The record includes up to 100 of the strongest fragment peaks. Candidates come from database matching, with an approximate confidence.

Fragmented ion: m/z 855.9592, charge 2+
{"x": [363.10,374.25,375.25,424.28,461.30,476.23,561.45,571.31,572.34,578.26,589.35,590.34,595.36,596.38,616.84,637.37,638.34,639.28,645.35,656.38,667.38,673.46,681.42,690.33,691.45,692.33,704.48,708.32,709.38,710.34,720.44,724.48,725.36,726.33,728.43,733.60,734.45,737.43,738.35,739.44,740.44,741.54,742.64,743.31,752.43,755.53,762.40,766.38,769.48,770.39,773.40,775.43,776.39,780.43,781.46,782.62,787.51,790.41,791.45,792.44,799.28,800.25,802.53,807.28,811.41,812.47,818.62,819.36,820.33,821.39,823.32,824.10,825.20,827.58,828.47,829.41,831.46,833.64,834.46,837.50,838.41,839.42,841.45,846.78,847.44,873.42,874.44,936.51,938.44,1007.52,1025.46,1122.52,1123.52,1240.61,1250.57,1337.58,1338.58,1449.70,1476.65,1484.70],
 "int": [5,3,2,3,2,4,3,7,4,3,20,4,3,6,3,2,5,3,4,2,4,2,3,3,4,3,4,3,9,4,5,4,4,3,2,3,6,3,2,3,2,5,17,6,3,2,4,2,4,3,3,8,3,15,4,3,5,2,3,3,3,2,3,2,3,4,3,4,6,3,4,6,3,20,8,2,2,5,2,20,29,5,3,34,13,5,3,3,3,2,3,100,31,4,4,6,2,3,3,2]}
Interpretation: LIFSQPSYADTLISR - almost certain, 99%
PTMs: none
Elemental formula: C78H123N19O24
Calculated mass: 1709.8988 Da
Matched intensity: 41%
Observed mass: 1709.904 Da
Cleavage: one end was not made by the enzyme
Order not shown by the fragments: D10-L12, S14-R15
Peak identities: 374.25 is b(3); 375.25 is y(3); 461.30 is b(4); 589.35 is y(5) or b(5); 704.48 is y(6); 742.64 is y(13)++; 773.40 is b(7); 775.43 is y(7); 776.39 is y(7) 13C; 846.78 is precursor-H2O++; 936.51 is b(8); 938.44 is y(8); 1025.46 is y(9); 1122.52 is y(10); 1123.52 is y(10) 13C; 1250.57 is y(11); 1337.58 is y(12); 1338.58 is y(12) 13C; 1449.70 is b(13); 1484.70 is y(13)

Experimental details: The sample: run type: standard; material: synthetic tryptic peptide pool. Fragmentation by CID; spectra measured on Orbitrap Fusion ETD. MS2 resolution: low (0.5 m/z tolerance). Source: synthetic peptides.